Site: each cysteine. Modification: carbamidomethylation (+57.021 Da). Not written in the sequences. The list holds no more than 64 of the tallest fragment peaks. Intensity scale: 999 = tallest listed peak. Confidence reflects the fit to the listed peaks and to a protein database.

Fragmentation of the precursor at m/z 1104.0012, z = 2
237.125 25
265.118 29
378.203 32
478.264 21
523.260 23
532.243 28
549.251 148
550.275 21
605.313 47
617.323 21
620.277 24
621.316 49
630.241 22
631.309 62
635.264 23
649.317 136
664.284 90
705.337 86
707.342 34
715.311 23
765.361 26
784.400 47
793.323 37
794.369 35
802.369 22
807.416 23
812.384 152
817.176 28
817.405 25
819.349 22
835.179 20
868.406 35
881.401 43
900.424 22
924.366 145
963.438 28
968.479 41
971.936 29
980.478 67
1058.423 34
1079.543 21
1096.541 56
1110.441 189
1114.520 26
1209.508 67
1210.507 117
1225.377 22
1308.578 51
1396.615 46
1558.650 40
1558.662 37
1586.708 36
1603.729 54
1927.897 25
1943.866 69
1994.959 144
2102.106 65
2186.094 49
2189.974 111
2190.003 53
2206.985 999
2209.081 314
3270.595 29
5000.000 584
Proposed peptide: TYLGDVYSVVWMEDSDAEK (prob. 99%)
Mods: none; Precursor mass error: +4.6 ppm; Matched intensity: 49%; Cleavages seen: 11 of 18; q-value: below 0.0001
Interpreted peaks:
237.125 25 a2
265.118 29 b2
378.203 32 b3
478.264 21 unassigned
523.260 23 unassigned
532.243 28 b5-H2O
549.251 148 y5
550.275 21 unassigned
605.313 47 unassigned
617.323 21 unassigned
620.277 24 unassigned
621.316 49 unassigned
630.241 22 unassigned
631.309 62 b6-H2O
635.264 23 unassigned
649.317 136 b6
664.284 90 y6
705.337 86 unassigned
707.342 34 unassigned
715.311 23 unassigned
765.361 26 unassigned
784.400 47 unassigned
793.323 37 y7
794.369 35 b7-H2O
802.369 22 unassigned
807.416 23 unassigned
812.384 152 b7
817.176 28 unassigned
817.405 25 unassigned
819.349 22 unassigned
835.179 20 unassigned
868.406 35 unassigned
881.401 43 b8-H2O
900.424 22 unassigned
924.366 145 y8
963.438 28 y17-NH3²⁺
968.479 41 unassigned
971.936 29 y17²⁺
980.478 67 b9-H2O
1058.423 34 unassigned
1079.543 21 b10-H2O
1096.541 56 unassigned
1110.441 189 y9
1114.520 26 unassigned
1209.508 67 y10
1210.507 117 unassigned
1225.377 22 unassigned
1308.578 51 y11
1396.615 46 unassigned
1558.650 40 unassigned
1558.662 37 y13
1586.708 36 unassigned
1603.729 54 unassigned
1927.897 25 unassigned
1943.866 69 unassigned
1994.959 144 unassigned
2102.106 65 unassigned
2186.094 49 unassigned
2189.974 111 unassigned
2190.003 53 unassigned
2206.985 999 parent
2209.081 314 unassigned
3270.595 29 unassigned
5000.000 584 unassigned

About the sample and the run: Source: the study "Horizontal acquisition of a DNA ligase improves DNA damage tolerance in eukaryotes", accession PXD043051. Organism(s): Adineta vaga. Sample conditions: material: whole animal soluble protein extract. The enzyme used for digestion was trypsin. For these measurements the instrument was timsTOF Pro.